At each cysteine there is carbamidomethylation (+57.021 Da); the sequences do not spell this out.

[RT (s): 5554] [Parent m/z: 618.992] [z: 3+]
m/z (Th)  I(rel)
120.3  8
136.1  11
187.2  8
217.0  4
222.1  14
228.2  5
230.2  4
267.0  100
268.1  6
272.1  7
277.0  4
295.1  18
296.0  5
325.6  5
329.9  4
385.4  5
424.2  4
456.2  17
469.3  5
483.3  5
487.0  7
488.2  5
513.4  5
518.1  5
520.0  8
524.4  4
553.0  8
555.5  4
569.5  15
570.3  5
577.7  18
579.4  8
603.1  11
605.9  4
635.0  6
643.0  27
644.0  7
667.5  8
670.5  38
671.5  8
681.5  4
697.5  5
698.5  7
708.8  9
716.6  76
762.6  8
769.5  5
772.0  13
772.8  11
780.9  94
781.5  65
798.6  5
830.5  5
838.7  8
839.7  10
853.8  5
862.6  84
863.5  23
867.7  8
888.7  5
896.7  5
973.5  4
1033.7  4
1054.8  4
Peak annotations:
  272.1 y2 +PR
  456.2 y4 +AL
  569.5 y5 +I
  670.5 y6 +T
  769.5 y7 +V
  520.0 y9^2 +RL
  577.7 y10^2 +D
  643.0 y11^2 +M
  716.6 y12^2 +F
  780.9 y13^2 +E
  862.6 y14^2 +Y
  295.1 b2 +MY
  424.2 b3 +E
  973.5 b7
  772.0 y13-H2O^2
  267.0 a2
  120.3 immonium F
  136.1 immonium Y
  570.3 y5 iso1
  671.5 y6 iso1
Interpretation: MYEFMDRLVTIALPR (confidence 0.99)
Mods: none
Chemical formula: C84H135N21O22S2
Intensity explained: 62%
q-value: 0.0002
Protein: Large ribosomal subunit protein uL5 (rplE, A0A1S1P4W9)
Protein positions: 105-119
Observed mass: 1853.954 Da
Residues the ladder does not order: A12-L13, P14-R15

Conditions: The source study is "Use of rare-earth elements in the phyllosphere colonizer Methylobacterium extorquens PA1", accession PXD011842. Organism of origin: Methylorubrum extorquens PA1. For digestion, trypsin was used. Instrument = Orbitrap Fusion; fragmentation = HCD. Fragments were measured at unit resolution, so match them within 0.5 m/z.